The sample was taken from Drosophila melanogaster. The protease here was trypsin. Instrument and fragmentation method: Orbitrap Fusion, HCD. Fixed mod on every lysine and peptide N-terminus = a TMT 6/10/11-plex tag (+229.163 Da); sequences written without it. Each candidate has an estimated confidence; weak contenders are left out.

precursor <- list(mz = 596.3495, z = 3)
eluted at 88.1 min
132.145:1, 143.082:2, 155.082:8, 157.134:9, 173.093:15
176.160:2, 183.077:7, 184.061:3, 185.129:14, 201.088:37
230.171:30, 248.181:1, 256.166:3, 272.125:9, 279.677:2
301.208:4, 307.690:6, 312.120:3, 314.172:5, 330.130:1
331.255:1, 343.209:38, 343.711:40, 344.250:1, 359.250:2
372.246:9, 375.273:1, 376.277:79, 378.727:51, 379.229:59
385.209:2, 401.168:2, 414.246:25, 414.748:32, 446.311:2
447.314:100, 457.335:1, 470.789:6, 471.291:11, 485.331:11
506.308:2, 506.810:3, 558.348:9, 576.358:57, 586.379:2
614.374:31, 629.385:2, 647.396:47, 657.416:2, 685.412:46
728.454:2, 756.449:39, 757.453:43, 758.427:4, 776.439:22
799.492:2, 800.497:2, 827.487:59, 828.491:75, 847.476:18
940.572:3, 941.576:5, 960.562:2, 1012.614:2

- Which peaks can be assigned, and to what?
  - 376.28: y1 +K
- 447.31: y2 +A
- 576.36: y3 +E
- 647.40: y4 +A
- 776.44: y5 +E
- 847.48: y6 +A
- 960.56: y7 +I
- 301.21: b1 +A
- 372.25: b2 +A
- 485.33: b3 +L
- 614.37: b4 +E
- 685.41: b5 +A
- 756.45: b6 +A
- 827.49: b7 +A
- 940.57: b8 +I
- 359.25: y1-NH3
- 558.35: y3-H2O
- 279.68: y3-H2O 2+
- 629.39: y4-H2O
- 758.43: y5-H2O
- 344.25: a2
- 457.34: a3
- 586.38: a4
- 657.42: a5
- 728.45: a6
- 799.49: a7
- 143.08: internal AA
- 157.13: internal AL-CO
- 173.09: internal EA-CO
- 183.08: internal EA-H2O
- 185.13: internal AL
- 201.09: internal EA
- 256.17: internal AAI
- 272.13: internal EAA
- 312.12: internal EAE-H2O
- 314.17: internal ALE
- 330.13: internal EAE
- 385.21: internal ALEA
- 401.17: internal AEAE
- 230.17: tag ion

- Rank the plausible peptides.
  AALEAAAIAEAEAK, confident

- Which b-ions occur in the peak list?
  b1, b2, b3, b4, b5, b6, b7 and b8.

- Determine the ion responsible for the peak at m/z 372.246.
  That's b2 at m/z 372.246, in other words the first 2 residues (AA), charge 1+.

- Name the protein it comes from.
  IP16008p (CG4898-RF, Q058U3), residues 306 to 319 (shared; other genes: 1).